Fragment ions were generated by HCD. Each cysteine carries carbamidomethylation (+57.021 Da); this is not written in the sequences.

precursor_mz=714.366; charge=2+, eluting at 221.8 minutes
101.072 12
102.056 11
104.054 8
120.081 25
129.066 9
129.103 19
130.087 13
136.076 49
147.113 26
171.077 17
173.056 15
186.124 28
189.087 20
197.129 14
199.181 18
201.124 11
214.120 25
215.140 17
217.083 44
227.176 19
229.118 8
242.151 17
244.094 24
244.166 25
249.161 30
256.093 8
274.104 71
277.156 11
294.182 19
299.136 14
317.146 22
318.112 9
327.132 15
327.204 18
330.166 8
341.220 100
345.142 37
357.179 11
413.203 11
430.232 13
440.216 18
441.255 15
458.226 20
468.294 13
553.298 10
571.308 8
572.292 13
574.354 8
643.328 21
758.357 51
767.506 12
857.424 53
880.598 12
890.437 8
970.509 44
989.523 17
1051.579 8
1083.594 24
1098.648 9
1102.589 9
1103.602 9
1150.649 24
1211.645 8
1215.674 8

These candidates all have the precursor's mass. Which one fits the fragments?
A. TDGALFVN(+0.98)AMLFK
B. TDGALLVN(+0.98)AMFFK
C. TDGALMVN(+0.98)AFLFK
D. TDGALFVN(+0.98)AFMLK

The answer is B.

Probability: 0.99
Explained peaks:
b3 274.104
y7 857.424
y6 758.357
b2 217.083
y8 970.509
b4 345.142
y1 147.113
Imm-F 120.081
internal-DGA 244.094
y9 1083.594
a4 317.146
y5 643.328
a2 189.087
b5 458.226
y2 294.182
y1-H2O 129.103
internal-LL 227.176
b5-H2O 440.216
internal-LL-CO 199.181
internal-GAL 242.151
y3 441.255
b4-H2O 327.132
internal-DG 173.056
a5 430.232
y4 572.292
y1-NH3 130.087
internal-GA-CO 101.072
y2-NH3 277.156
internal-DGAL 357.179
b6-H2O 553.298
internal-N(+0.98)AM 318.112
internal-GA 129.066
b3-H2O 256.093
b6 571.308
Imm-M 104.054
y11 1211.645